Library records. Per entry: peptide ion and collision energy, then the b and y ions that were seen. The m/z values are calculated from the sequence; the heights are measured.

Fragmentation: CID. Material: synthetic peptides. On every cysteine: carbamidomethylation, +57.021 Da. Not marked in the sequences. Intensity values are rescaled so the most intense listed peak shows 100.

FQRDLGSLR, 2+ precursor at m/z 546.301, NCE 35
(175.119,56) <y1>; (274.135,3) <b4^2>; (276.134,4) <b2>; (288.203,18) <y2>; (330.677,2) <b5^2>; (359.188,6) <b6^2>; (375.235,11) <y3>; (408.738,7) <y7^2>;
(432.257,100) <y4>; (459.246,11) <b8^2>; (472.767,4) <y8^2>; (547.262,1) <b4>; (660.367,81) <y6>; (717.368,16) <b6>; (804.400,38) <b7>; (917.484,63) <b8>

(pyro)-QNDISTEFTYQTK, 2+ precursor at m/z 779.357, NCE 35
(226.082,2) <b2>; (248.160,9) <y2>; (341.109,16) <b3>; (376.219,17) <y3>; (394.203,2) <y6^2>; (454.193,75) <b4>; (509.248,4) <y8^2>; (539.282,47) <y4>;
(541.225,47) <b5>; (609.306,11) <y10^2>; (640.330,75) <y5>; (642.273,6) <b6>; (666.820,22) <y11^2>; (723.841,2) <y12^2>; (771.316,87) <b7>; (787.398,74) <y6>;
(916.441,41) <y7>; (918.384,41) <b8>; (1017.489,45) <y8>; (1019.432,27) <b9>; (1104.521,100) <y9>; (1182.495,9) <b10>; (1217.605,3) <y10>; (1310.554,7) <b11>;
(1411.601,13) <b12>

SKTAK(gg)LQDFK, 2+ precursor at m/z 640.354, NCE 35
(216.134,13) <b2>; (294.181,63) <y2>; (317.182,5) <b3>; (388.219,5) <b4>; (409.208,14) <y3>; (436.253,2) <b7^2>; (446.748,2) <y6^2>; (493.767,2) <b8^2>;
(532.790,5) <y8^2>; (537.267,11) <y4>; (567.301,3) <b9^2>; (596.838,6) <y9^2>; (630.357,8) <b5>; (650.351,15) <y5>; (743.441,16) <b6>; (871.500,12) <b7>;
(892.489,14) <y6>; (963.526,23) <y7>; (986.527,100) <b8>; (1064.573,50) <y8>; (1133.595,13) <b9>

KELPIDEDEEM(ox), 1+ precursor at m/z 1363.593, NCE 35
(468.282,6) <b4>; (581.366,22) <b5>; (668.208,6) <y5>; (696.393,100) <b6>; (783.235,9) <y6>; (825.435,28) <b7>; (940.462,59) <b8>; (993.372,69) <y8>;
(1069.505,28) <b9>; (1106.456,19) <y9>; (1198.547,41) <b10>